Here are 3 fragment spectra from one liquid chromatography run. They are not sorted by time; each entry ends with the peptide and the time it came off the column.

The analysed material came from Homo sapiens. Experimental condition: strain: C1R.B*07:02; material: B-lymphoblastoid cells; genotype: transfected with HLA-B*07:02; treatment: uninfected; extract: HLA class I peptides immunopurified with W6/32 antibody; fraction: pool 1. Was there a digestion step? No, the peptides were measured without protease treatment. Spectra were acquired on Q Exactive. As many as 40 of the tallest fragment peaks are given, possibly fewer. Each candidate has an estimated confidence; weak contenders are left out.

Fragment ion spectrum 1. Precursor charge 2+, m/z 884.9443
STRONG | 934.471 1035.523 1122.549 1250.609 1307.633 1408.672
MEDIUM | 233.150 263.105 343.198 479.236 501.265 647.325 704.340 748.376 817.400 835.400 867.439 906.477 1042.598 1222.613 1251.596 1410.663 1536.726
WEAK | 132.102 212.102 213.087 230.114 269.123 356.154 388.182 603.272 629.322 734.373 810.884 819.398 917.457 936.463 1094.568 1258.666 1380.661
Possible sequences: {"[Gln->pyro-Glu]-QPRNPATSVTSQGTQTL": 0.99}
Fragment annotation: 132.102 [y1], 212.102 [internal NP], 230.114 [internal TQ], 233.150 [y2], 343.198 [y3-H2O], 388.182 [internal GTQT], 479.236 [b4], 501.265 [y5-H2O], 629.322 [b6-H2O], 647.325 [b6], 734.373 [y7], 748.376 [b7], 810.884 [b16-NH3++], 817.400 [b8-H2O], 819.398 [b16++], 835.400 [b8], 906.477 [a9], 917.457 [b9-NH3], 934.471 [b9], 1035.523 [b10], 1122.549 [b11], 1222.613 [a12], 1250.609 [b12], 1307.633 [b13], 1408.672 [b14], 1536.726 [b15]
RT: 45.9 min

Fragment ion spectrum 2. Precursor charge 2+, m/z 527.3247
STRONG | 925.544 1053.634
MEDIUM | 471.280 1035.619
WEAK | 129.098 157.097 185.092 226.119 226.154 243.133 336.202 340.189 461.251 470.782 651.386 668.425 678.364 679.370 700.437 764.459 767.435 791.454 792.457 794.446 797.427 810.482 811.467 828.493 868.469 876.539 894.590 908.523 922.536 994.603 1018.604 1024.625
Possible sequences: {"KPQGLRIEI": 0.99}
Fragment annotation: 226.154 [b2], 243.133 [y2-H2O], 336.202 [b3-H2O], 700.437 [y6], 810.482 [y7-H2O], 811.467 [y7-NH3], 828.493 [y7], 908.523 [y8-NH3], 925.544 [y8], 1053.634 [parent]
RT: 35.0 min

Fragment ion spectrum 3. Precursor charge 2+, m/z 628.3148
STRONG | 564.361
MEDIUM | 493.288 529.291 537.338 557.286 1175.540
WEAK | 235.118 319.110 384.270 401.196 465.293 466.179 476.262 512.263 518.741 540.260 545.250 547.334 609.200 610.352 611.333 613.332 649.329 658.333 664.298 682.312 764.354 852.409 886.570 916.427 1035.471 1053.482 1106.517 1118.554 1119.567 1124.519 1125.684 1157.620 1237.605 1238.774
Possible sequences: {"HPYFHIGSNAL": 0.99}
Fragment annotation: 235.118 [b2], 545.250 [b4], 557.286 [y6-NH3], 658.333 [internal PYFHI], 664.298 [b5-H2O], 852.409 [b7], 1035.471 [b9-H2O], 1053.482 [b9], 1106.517 [b10-H2O], 1118.554 [y10], 1124.519 [b10]
RT: 39.1 min